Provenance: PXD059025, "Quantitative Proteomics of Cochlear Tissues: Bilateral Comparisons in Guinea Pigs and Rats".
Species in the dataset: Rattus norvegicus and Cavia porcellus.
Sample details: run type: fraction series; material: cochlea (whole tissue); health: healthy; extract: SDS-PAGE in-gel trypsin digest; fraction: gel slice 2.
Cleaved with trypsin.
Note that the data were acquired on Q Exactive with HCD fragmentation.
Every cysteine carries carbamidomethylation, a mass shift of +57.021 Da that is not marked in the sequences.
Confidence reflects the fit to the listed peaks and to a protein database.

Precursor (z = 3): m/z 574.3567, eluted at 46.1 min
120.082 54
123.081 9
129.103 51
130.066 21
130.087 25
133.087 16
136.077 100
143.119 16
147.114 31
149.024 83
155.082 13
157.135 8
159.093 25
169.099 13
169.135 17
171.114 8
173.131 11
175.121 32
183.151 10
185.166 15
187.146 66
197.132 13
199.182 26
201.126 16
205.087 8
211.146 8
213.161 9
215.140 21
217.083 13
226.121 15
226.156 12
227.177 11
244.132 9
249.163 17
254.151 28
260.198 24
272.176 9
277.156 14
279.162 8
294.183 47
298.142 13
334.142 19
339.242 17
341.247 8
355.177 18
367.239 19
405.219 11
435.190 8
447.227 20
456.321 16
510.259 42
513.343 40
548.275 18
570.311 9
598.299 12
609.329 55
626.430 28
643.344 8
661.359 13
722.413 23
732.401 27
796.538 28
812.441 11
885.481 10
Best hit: TIDKPAWLGLLGPVIK (confidence 99%)
Modified residues: none
Molecular formula: C83H137N19O20
Precursor error: +11.3 ppm
Bond coverage: 8 of 15
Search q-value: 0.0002
Protein's organism: Rattus norvegicus
Observed mass: 1720.048 Da
Order not fixed by the main ion series: T1-I2, D3-W7, G9-L10, P13-V14
Peak identities: 129.103: y1-H2O, 130.087: y1-NH3, 147.114: y1, 159.093: W immonium, 187.146: a2, 197.132: b2-H2O, 215.140: b2, 254.151: int GPV, 260.198: y2, 355.177: int PAW, 367.239: int LGPV, 456.321: y4, 513.343: y5, 609.329: b6-NH3, 626.430: y6, 796.538: y8, 812.441: b7